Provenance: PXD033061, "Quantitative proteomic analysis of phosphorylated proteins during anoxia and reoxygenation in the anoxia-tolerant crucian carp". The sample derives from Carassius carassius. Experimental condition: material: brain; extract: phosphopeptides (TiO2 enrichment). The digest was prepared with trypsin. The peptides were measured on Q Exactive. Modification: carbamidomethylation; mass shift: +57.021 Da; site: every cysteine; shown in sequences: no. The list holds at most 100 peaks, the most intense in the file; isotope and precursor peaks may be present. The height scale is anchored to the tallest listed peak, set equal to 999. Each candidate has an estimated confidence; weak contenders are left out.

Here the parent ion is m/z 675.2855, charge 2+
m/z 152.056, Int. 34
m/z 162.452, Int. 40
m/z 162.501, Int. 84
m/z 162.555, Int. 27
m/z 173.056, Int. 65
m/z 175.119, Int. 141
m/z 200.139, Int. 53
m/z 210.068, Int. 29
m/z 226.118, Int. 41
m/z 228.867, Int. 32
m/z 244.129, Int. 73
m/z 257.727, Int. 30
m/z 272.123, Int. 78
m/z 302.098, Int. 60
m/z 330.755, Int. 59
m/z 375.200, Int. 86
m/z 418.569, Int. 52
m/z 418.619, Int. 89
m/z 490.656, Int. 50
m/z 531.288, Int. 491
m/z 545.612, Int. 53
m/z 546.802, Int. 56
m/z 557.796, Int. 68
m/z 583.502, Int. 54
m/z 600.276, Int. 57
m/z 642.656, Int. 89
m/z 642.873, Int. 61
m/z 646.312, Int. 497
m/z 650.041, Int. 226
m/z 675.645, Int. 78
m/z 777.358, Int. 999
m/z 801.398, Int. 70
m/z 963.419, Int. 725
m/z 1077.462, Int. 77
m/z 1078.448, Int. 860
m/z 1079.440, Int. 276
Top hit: DGVDGEMN[Deamidated]GVAER
P(correct): 0.99
Modified residues: deamidation on N8
Precursor error: -0.0 ppm
Protein match: Spectrin beta chain (LOC113055388, A0A6P6L1Q3)
Residues: 2133-2145
Residues the ladder does not order: D1-G2, G5-E6, G9-V10, A11-E12
Identified fragments: {"173.056": "b2", "175.119": "y1", "244.129": "a3", "272.123": "b3", "302.098": "internal DGE", "375.200": "y3", "531.288": "y5", "646.312": "y6", "777.358": "y7", "963.419": "y9", "1078.448": "y10"}